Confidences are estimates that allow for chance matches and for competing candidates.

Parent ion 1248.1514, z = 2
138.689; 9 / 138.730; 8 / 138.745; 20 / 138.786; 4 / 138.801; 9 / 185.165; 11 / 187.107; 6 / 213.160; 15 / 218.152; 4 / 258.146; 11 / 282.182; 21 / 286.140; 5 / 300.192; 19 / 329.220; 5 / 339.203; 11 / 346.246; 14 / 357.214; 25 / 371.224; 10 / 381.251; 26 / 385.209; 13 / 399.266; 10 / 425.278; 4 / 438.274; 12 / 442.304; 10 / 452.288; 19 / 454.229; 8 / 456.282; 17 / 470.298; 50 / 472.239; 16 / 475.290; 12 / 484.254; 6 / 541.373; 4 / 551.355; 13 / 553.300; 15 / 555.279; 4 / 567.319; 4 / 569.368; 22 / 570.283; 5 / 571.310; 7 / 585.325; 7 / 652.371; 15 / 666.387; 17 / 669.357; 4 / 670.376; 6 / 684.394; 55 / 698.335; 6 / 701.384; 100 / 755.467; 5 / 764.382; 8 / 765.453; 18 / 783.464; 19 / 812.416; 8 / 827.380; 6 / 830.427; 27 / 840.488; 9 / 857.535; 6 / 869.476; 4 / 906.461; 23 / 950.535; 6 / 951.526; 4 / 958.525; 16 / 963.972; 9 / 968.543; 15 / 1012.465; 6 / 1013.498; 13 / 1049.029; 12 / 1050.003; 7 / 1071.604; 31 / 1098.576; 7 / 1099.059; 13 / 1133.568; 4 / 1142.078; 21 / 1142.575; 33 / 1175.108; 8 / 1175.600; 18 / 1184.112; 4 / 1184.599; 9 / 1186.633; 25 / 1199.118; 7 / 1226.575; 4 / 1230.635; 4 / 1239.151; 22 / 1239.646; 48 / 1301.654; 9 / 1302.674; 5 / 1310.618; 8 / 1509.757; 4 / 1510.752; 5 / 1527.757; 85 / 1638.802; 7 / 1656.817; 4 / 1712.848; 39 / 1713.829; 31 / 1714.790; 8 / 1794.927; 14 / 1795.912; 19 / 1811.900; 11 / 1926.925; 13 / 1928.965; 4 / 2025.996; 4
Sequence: VISVAVDVGQPEDDLKEPEEKAK
ID confidence: 99%
Modified residues: none | Elemental formula: C108H179N27O40 | Error: +3.2 ppm | Share of listed intensity explained: 77% | Cleavages seen: 19 of 22 | Source protein: Argininosuccinate synthase (argG, P61527) | Position in protein: 31-53 | Protein's organism: Methanococcus maripaludis | Measured neutral mass: 2494.288 Da
Peaks accounted for:
mz,ion
701.384,y6
1527.757,y13
684.394,b7
470.298,b5
1239.646,p-NH3^2+
1712.848,y15
1142.575,y21^2+ isotope
1071.604,y9
830.427,y7
381.251,b4-H2O
357.214,internal-DLK
1186.633,y10
906.461,y16^2+
569.368,b6
1239.151,p-H2O^2+
282.182,b3-H2O
1142.078,y21^2+
783.464,b8
452.288,b5-H2O
300.192,b3
1175.600,b22^2+ isotope
765.453,b8-H2O
666.387,b7-H2O
472.239,internal-DDLK
958.525,y8
968.543,b10
213.160,b2
1794.927,b17
346.246,y3
551.355,b6-H2O
1926.925,y17
1013.498,y18^2+
385.209,internal-VAVD
1049.029,y19^2+
475.290,y4
1811.900,y16
258.146,internal-KE
185.165,a2
399.266,b4
442.304,a5
963.972,y17^2+
840.488,b9
1301.654,y11
764.382,y13^2+
812.416,y7-H2O
1175.108,b22^2+
1098.576,y20^2+
1638.802,y14-NH3
698.335,internal-PEDDLK
950.535,b10-H2O
187.107,internal-SV
286.140,internal-AVD
1510.752,y13-NH3
755.467,a8
329.220,y3-NH3
1509.757,y13-H2O
555.279,internal-PEEKA
1133.568,y21-NH3^2+
2025.996,y18
541.373,a6
218.152,y2
951.526,b10-NH3

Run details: The study's record names Nitratidesulfovibrio vulgaris str. Hildenborough and Methanococcus maripaludis S2. Conditions of this sample: treatment: monoculture; material: whole cells; medium: CCMA medium, anaerobic, 37 °C; time: stationary phase. Protein cleavage by trypsin. Instrument: Orbitrap Exploris 480; fragmentation: HCD.